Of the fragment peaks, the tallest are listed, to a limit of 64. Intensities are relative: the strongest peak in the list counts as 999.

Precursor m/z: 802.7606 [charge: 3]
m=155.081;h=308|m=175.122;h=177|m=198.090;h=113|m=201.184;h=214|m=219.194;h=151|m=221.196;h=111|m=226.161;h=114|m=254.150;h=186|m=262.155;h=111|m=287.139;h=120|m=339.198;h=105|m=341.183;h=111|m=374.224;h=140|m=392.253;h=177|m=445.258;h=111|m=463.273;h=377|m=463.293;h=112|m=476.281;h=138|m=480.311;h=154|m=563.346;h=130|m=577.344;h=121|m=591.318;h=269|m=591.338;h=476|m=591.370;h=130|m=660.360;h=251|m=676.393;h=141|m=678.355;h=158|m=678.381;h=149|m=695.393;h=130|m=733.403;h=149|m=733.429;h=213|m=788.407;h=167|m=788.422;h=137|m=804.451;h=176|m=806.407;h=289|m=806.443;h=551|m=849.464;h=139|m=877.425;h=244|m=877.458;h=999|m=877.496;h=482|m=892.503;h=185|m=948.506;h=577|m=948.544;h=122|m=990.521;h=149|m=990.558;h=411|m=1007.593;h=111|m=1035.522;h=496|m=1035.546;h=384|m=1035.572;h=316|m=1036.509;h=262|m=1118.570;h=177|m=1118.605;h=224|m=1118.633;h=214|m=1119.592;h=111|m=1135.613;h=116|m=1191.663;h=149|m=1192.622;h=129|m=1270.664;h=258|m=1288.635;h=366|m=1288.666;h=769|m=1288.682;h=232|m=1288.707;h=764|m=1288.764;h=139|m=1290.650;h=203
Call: [iTRAQ8plex]-SAQSQALQPGVSGSAGVTTLSR 99%
Modified residues: an iTRAQ 8-plex tag on the N-terminus
Precursor mass error: -9.0 ppm
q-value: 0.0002
Source protein: Peroxisomal membrane protein PEX14 (Ahy_A09g046426, A0A445BPS1)
Organism: Arachis hypogaea
Order not shown by the fragments: S1-A2, P9-V11, G13-S14, V17-T18, T19-L20
Assigned peaks:
m=155.081;h=308 [unassigned]|m=175.122;h=177 [y1]|m=198.090;h=113 [unassigned]|m=201.184;h=214 [unassigned]|m=219.194;h=151 [unassigned]|m=221.196;h=111 [unassigned]|m=226.161;h=114 [unassigned]|m=254.150;h=186 [int(PGV)]|m=262.155;h=111 [y2]|m=287.139;h=120 [unassigned]|m=339.198;h=105 [unassigned]|m=341.183;h=111 [int(PGVS)]|m=374.224;h=140 [unassigned]|m=392.253;h=177 [unassigned]|m=445.258;h=111 [unassigned]|m=463.273;h=377 [b2]|m=463.293;h=112 [unassigned]|m=476.281;h=138 [y4]|m=480.311;h=154 [unassigned]|m=563.346;h=130 [a3]|m=577.344;h=121 [unassigned]|m=591.318;h=269 [unassigned]|m=591.338;h=476 [b3]|m=591.370;h=130 [unassigned]|m=660.360;h=251 [b4-H2O]|m=676.393;h=141 [y6]|m=678.355;h=158 [unassigned]|m=678.381;h=149 [b4]|m=695.393;h=130 [unassigned]|m=733.403;h=149 [unassigned]|m=733.429;h=213 [y7]|m=788.407;h=167 [unassigned]|m=788.422;h=137 [b5-H2O]|m=804.451;h=176 [y8]|m=806.407;h=289 [unassigned]|m=806.443;h=551 [b5]|m=849.464;h=139 [unassigned]|m=877.425;h=244 [unassigned]|m=877.458;h=999 [b6]|m=877.496;h=482 [unassigned]|m=892.503;h=185 [unassigned]|m=948.506;h=577 [y10]|m=948.544;h=122 [unassigned]|m=990.521;h=149 [unassigned]|m=990.558;h=411 [b7]|m=1007.593;h=111 [unassigned]|m=1035.522;h=496 [unassigned]|m=1035.546;h=384 [y11]|m=1035.572;h=316 [unassigned]|m=1036.509;h=262 [unassigned]|m=1118.570;h=177 [unassigned]|m=1118.605;h=224 [b8]|m=1118.633;h=214 [unassigned]|m=1119.592;h=111 [unassigned]|m=1135.613;h=116 [unassigned]|m=1191.663;h=149 [unassigned]|m=1192.622;h=129 [unassigned]|m=1270.664;h=258 [y14-H2O]|m=1288.635;h=366 [unassigned]|m=1288.666;h=769 [unassigned]|m=1288.682;h=232 [y14]|m=1288.707;h=764 [unassigned]|m=1288.764;h=139 [unassigned]|m=1290.650;h=203 [unassigned]

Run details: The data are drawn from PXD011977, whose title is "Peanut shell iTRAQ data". Taxonomy: Arachis hypogaea. Conditions of this sample: run type: fraction series; material: shell; extract: high-pH reversed-phase peptide fraction; itraq channels: mixed treatment conditions. The protease here was trypsin. Which instrument? TripleTOF 5600.